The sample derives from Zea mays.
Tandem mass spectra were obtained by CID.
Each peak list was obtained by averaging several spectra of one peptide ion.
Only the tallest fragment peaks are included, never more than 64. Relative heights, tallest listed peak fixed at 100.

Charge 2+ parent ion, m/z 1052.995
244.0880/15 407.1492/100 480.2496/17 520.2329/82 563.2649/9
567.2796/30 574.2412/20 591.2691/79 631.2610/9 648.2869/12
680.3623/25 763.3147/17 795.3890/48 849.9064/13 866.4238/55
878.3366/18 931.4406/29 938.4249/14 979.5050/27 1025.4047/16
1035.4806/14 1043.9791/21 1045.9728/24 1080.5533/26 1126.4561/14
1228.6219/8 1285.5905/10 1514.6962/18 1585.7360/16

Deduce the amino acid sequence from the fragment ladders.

Charge 2+ and m/z 1052.995 put the neutral mass of the precursor at 2103.975 Da.

y series, C-terminal end first, starting from the mass of water plus a proton (19.018):
y? 480.2496: +461.2318 = a stretch that the mass alone does not identify
y? 567.2796: +87.0300 = S
y? 680.3623: +113.0827 = L/I
y? 795.3890: +115.0267 = D
y? 866.4238: +71.0348 = A
y? 979.5050: +113.0812 = L/I
y? 1080.5533: +101.0483 = T
y? 1514.6962: +434.1429 = a stretch that the mass alone does not identify
y? 1585.7360: +71.0398 = A
Subtracting the last y ion from MH+: 519.25 = a stretch that the mass alone does not identify

b ladder (N-terminus first), start = proton (1.007):
b2 244.0880: +243.0807 = a gap, perhaps D + Q, or E + N
b3 407.1492: +163.0612 = Y
b4 520.2329: +113.0837 = L/I
b5 591.2691: +71.0362 = A
b6 648.2869: +57.0178 = G
b7 763.3147: +115.0278 = D
b8 878.3366: +115.0219 = D
b9 1025.4047: +147.0681 = F
b10 1126.4561: +101.0514 = T

Result: [243.0807 Da]YLAGDDFTLADLS[461.2318 Da], incomplete where a mass is shown. Read L as L or I.

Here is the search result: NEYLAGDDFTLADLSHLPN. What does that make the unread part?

243.0807 Da is NE, whose residues add up to 243.086.
461.2318 Da is HLPN, whose residues add up to 461.239.
Whole peptide: calculated 2103.975 Da, measured 2103.975.

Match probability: 99%
Matched peaks:
y_4: 480.2496
y_5 +S: 567.2796
y_6 +L: 680.3623
y_7 +D: 795.3890
y_8 +A: 866.4238
y_9 +L: 979.5050
y_10 +T: 1080.5533
y_14: 1514.6962
y_15 +A: 1585.7360
y_16++ +L: 849.9064
y_17++ +Y: 931.4406
b_2 +NE: 244.0880
b_3 +Y: 407.1492
b_4 +L: 520.2329
b_5 +A: 591.2691
b_6 +G: 648.2869
b_7 +D: 763.3147
b_8 +D: 878.3366
b_9 +F: 1025.4047
b_10 +T: 1126.4561
b_17++: 938.4249
b_5-NH3: 574.2412
b_6-NH3: 631.2610
prec-H2O++: 1043.9791